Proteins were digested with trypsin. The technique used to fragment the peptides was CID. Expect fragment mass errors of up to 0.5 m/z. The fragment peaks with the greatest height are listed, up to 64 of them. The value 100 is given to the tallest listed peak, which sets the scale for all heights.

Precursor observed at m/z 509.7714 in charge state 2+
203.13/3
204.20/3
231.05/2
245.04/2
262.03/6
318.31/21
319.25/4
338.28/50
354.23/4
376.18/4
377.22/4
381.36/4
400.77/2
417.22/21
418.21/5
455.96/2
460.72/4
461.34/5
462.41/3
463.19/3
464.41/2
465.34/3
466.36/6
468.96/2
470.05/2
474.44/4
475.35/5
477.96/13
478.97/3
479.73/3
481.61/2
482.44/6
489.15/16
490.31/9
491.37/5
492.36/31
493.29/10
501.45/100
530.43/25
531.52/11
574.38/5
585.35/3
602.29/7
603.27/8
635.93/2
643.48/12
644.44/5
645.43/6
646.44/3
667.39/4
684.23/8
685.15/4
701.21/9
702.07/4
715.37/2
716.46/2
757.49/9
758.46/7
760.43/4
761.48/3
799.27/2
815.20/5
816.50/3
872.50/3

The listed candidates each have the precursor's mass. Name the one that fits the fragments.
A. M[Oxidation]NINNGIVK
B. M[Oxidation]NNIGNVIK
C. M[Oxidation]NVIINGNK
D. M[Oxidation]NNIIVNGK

D (M[Oxidation]NNIIVNGK).

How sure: 99%
Fragment assignments: {"204.20": "y_2", "318.31": "y_3", "417.22": "y_4", "530.43": "y_5", "643.48": "y_6", "757.49": "y_7", "262.03": "b_2", "376.18": "b_3", "489.15": "b_4", "602.29": "b_5", "701.21": "b_6", "872.50": "b_8", "245.04": "b_2-NH3", "585.35": "b_5-NH3", "684.23": "b_6-NH3", "418.21": "y_4 isotope", "531.52": "y_5 isotope", "644.44": "y_6 isotope", "685.15": "b_6-NH3 isotope", "702.07": "b_6 isotope"}